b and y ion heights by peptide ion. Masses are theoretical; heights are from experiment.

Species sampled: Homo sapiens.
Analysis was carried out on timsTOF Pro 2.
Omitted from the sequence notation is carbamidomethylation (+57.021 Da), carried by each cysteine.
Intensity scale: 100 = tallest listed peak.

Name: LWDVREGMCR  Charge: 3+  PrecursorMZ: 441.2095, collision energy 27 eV
335.150:16.8 y2
404.681:14.8 y6²⁺
454.215:100.0 y7²⁺
466.190:16.1 y3
511.729:72.3 y8²⁺
523.212:25.2 y4
604.769:60.0 y9²⁺
652.254:47.8 y5
1022.451:7.7 y8

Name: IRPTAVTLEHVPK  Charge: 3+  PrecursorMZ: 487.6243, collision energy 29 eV
244.166:24.6 y2
270.192:36.2 b2
343.234:27.5 y3
370.227:8.7 b7²⁺
412.237:21.7 y7²⁺
468.293:25.4 b4
480.293:37.7 y4
539.330:100.0 b5
559.819:17.4 b10²⁺
609.336:53.6 y5
609.354:48.6 b11²⁺
638.398:89.8 b6
674.391:7.2 y12²⁺
722.420:7.2 y6
739.446:34.1 b7
852.530:44.9 b8
981.573:35.5 b9

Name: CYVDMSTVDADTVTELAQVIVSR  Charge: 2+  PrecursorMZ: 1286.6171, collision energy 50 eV
262.151:100.0 y2
324.101:10.5 b2
361.219:72.6 y3
423.170:32.6 b3
474.303:72.6 y4
538.197:10.5 b4
573.372:10.5 y5
669.237:56.8 b5
701.430:25.3 y6
772.468:54.7 y7
857.317:10.5 b7
956.385:25.3 b8
1071.412:73.7 b9
1115.642:64.2 y10
1214.710:29.5 y11
1358.524:10.5 b12
1430.785:49.5 y13
1457.592:22.1 b13
1501.822:26.3 y14
1558.640:24.2 b14
1616.849:11.6 y15

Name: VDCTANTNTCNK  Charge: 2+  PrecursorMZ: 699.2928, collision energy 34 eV
215.103:72.1 b2
261.156:95.6 y2
375.133:29.4 b3
421.186:100.0 y3
476.181:67.6 b4
522.234:85.3 y4
547.218:32.3 b5
636.277:88.2 y5
661.261:14.7 b6
737.325:86.8 y6
851.368:61.8 y7
922.405:73.5 y8
977.399:61.8 b9
1023.452:82.4 y9
1183.483:82.4 y10
1298.510:14.7 y11

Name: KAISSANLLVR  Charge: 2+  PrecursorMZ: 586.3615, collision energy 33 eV
200.139:68.0 b2
274.187:24.3 y2
313.223:46.6 b3
387.271:93.2 y3
500.355:69.9 y4
614.398:41.7 y5
672.367:11.7 b7
685.436:36.9 y6
772.468:10.7 y7
785.452:42.7 b8
859.500:100.0 y8
972.584:43.7 y9
1043.621:45.6 y10

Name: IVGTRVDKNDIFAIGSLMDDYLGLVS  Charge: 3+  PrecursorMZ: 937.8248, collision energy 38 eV
270.181:48.4 b3
375.224:60.0 y4
488.308:44.2 y5
549.799:25.3 b10²⁺
606.341:100.0 b11²⁺
626.398:27.4 b6
651.371:12.6 y6
679.875:48.4 b12²⁺
715.394:32.6 b13²⁺
741.425:27.4 b7
771.936:37.9 b14²⁺
843.962:45.3 b16²⁺
869.520:34.7 b8
900.504:27.4 b17²⁺
1081.052:61.0 b20²⁺
1098.590:26.3 b10
1162.583:12.6 b21²⁺
1211.674:41.1 b11
1219.125:11.6 b22²⁺
1221.123:26.3 y22²⁺
1247.636:74.8 b23²⁺
1269.603:55.8 y12
1304.178:75.8 b24²⁺
1358.743:12.6 b12

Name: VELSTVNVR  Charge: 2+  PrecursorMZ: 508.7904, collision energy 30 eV
229.118:53.1 b2
388.230:13.6 y3
487.299:44.4 y4
588.346:83.9 y5
675.378:100.0 y6
788.462:96.3 y7
917.505:66.7 y8

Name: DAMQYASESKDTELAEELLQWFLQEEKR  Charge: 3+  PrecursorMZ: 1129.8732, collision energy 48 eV
303.214:60.7 y2
318.112:31.0 b3
432.257:28.6 y3
446.170:11.9 b4
475.259:28.6 y7²⁺
561.299:36.9 y4
568.298:48.8 y8²⁺
609.234:69.0 b5
632.328:13.1 y9²⁺
680.271:42.8 b6
689.358:13.1 y5
728.798:14.3 b13²⁺
767.303:52.4 b7
785.341:29.8 b14²⁺
949.510:29.8 y7
949.902:69.0 b17²⁺
983.378:26.2 b9
1006.444:11.9 b18²⁺
1062.986:100.0 b19²⁺
1135.589:29.8 y8
1139.073:67.9 y18²⁺
1226.499:32.2 b11
1246.637:28.6 y20²⁺
1263.648:11.9 y9
1354.674:59.5 y22²⁺
1390.193:45.2 y23²⁺
1456.590:56.0 b13
1471.724:69.0 y24²⁺
1489.816:25.0 y11
1640.711:29.8 b15

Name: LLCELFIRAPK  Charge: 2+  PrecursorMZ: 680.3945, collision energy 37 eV
227.175:43.8 b2
315.203:43.8 y3
387.206:80.7 b3
471.304:45.6 y4
516.249:50.9 b4
584.388:100.0 y5
629.333:19.3 b5
731.456:79.0 y6
776.401:96.5 b6
844.540:49.1 y7
973.583:43.8 y8
1133.614:45.6 y9
1213.676:19.3 b10

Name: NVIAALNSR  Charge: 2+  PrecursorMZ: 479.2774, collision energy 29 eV
175.119:40.6 y1
214.119:16.1 b2
262.151:4.9 y2
327.203:13.0 b3
376.194:21.9 y3
398.240:12.5 b4
469.277:4.9 b5
489.278:10.3 y4
560.315:48.7 y5
631.352:100.0 y6
744.436:85.3 y7

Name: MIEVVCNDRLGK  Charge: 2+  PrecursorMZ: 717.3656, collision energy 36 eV
245.132:32.6 b2
317.218:50.0 y3
374.174:60.4 b3
473.243:65.1 b4
473.319:87.2 y4
572.311:12.8 b5
588.346:62.8 y5
702.389:11.6 y6
732.342:26.7 b6
862.420:100.0 y7
961.488:54.6 y8
1060.557:70.9 y9
1189.599:30.2 y10
1230.597:14.0 b10

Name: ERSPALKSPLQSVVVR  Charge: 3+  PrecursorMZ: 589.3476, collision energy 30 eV
286.151:31.2 b2
435.246:53.1 b8²⁺
449.279:33.3 y8²⁺
492.795:60.4 y9²⁺
541.273:35.4 b5
559.356:38.5 y5
647.859:40.6 b12²⁺
654.357:45.8 b6
687.415:12.5 y6
697.394:53.1 b13²⁺
782.452:25.0 b7
800.499:36.5 y7
869.484:60.4 b8
897.552:100.0 y8
984.584:12.5 y9

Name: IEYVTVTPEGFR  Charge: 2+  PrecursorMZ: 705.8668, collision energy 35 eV
243.134:54.0 b2
379.209:18.2 y3
406.197:19.0 b3
605.304:81.0 y5
606.313:24.6 b5
705.382:19.8 b6
706.352:29.4 y6
805.420:38.1 y7
806.429:27.8 b7
906.468:100.0 y8
1005.536:9.5 y9
1168.600:20.6 y10
1297.642:7.9 y11